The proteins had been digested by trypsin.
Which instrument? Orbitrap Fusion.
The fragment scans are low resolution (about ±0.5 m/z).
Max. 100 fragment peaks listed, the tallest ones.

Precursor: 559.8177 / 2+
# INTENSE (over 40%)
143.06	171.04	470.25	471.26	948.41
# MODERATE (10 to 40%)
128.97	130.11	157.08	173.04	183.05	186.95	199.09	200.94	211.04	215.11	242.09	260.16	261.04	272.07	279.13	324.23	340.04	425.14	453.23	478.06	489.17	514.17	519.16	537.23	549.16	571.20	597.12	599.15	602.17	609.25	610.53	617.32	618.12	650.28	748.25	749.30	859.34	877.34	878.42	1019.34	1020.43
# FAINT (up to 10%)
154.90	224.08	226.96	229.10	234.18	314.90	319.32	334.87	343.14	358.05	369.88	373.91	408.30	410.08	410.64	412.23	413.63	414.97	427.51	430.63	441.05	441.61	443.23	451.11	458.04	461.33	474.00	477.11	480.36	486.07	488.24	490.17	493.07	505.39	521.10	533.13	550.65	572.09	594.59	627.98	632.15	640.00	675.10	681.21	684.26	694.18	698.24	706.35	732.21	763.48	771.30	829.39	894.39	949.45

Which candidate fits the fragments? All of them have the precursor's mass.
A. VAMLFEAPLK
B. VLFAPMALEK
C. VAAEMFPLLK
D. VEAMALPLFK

VAAEMFPLLK, listed as C. A count of matched b and y ions gives 7 for A, 1 for B, 10 for C and 4 for D.

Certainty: 99%
Explained peaks:
mz,ion
143.06,a2
171.04,b2
224.08,b3-H2O
242.09,b3
260.16,y2
343.14,a4
453.23,y4-NH3
470.25,y4
471.26,y4 13C
550.65,precursor-H2O++
617.32,y5
618.12,y5 13C
748.25,y6
749.30,y6 13C
859.34,b8
877.34,y7
948.41,y8
949.45,y8 13C